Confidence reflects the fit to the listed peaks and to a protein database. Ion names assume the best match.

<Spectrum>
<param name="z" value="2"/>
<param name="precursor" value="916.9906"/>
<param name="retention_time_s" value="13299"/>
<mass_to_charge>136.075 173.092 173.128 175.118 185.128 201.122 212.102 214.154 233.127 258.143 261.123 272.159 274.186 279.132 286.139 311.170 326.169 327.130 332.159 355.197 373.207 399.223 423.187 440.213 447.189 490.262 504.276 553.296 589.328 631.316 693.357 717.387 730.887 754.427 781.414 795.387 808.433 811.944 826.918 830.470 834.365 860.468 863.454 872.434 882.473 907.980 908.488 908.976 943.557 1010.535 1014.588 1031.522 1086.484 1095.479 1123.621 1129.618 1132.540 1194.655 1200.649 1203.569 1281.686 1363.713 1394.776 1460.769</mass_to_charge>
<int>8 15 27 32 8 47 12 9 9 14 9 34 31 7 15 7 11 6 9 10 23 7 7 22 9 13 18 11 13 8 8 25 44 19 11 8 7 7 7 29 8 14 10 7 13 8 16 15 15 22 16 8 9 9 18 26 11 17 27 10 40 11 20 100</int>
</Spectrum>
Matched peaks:
| m/z | ion |
|---|---|
| 136.08 | Y immonium |
| 173.09 | AT internal |
| 173.13 | a2 |
| 175.12 | y1 |
| 185.13 | LA internal |
| 201.12 | b2 |
| 233.13 | PY-CO internal |
| 261.12 | PY internal |
| 272.16 | b3 |
| 274.19 | y2 |
| 332.16 | PYA internal |
| 355.20 | b4-H2O |
| 373.21 | b4 |
| 447.19 | PYAD internal |
| 490.26 | y4 |
| 589.33 | y5 |
| 717.39 | y6 |
| 730.89 | y13++ |
| 781.41 | y14++ |
| 830.47 | y7 |
| 907.98 | prec-H2O++ |
| 908.49 | prec-H2O++ isotope |
| 943.56 | y8 |
| 1014.59 | y9 |
| 1129.62 | y10 |
| 1200.65 | y11 |
| 1363.71 | y12 |
| 1460.77 | y13 |
Putative peptide: SLATPYADALLQVTDVR
P(correct): 0.99
Formula: C81H133N21O27
Explained intensity: 59%
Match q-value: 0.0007
Measured neutral mass: 1831.967 Da

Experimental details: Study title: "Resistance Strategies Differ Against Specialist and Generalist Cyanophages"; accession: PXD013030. Sample details: organism: Synechococcus; treatment: cyanophage infection. The proteins had been digested by trypsin. Spectra were acquired by HCD fragmentation; the instrument was Q Exactive.